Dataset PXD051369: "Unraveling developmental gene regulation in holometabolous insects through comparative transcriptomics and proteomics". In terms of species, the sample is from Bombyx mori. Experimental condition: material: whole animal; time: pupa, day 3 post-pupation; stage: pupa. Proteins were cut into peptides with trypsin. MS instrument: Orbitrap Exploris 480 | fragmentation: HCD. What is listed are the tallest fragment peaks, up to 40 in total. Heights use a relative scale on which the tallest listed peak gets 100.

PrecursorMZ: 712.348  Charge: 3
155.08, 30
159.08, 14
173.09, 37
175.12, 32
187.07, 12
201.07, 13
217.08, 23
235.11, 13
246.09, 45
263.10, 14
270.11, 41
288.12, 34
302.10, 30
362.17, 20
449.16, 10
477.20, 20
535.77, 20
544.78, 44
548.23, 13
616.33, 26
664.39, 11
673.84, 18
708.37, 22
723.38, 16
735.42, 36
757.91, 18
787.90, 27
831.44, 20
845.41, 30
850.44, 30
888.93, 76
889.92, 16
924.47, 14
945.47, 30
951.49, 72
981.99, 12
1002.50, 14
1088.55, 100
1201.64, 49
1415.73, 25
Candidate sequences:
1. ATDADFVDVIHTDAGVYGLR: high
Chemical formula: C94H143N25O32
Calculated monoisotopic mass: 2134.0331 Da
Backbone bonds with an ion: 12 of 19
Measured neutral mass: 2134.022 Da
Order not fixed by the main ion series: A1-T2, A4-D5, D8-V9, G15-L19
Fragment annotation:
b2-H2O	155.08
internal-DA-CO	159.08
b2	173.09
y1	175.12
internal-DA	187.07
internal-TD	217.08
internal-DF-CO	235.11
internal-DF	263.10
b3-H2O	270.11
b3	288.12
internal-DAD	302.10
internal-DFV	362.17
internal-DADF	449.16
internal-DFVD	477.20
y10-H2O 2+	535.77
y10 2+	544.78
y6	664.39
y13 2+	708.37
y7	735.42
y14 2+	757.91
y15 2+	831.44
y8	850.44
y17 2+	924.47
y9	951.49
y18 2+	981.99
y10	1088.55
y11	1201.64
y13	1415.73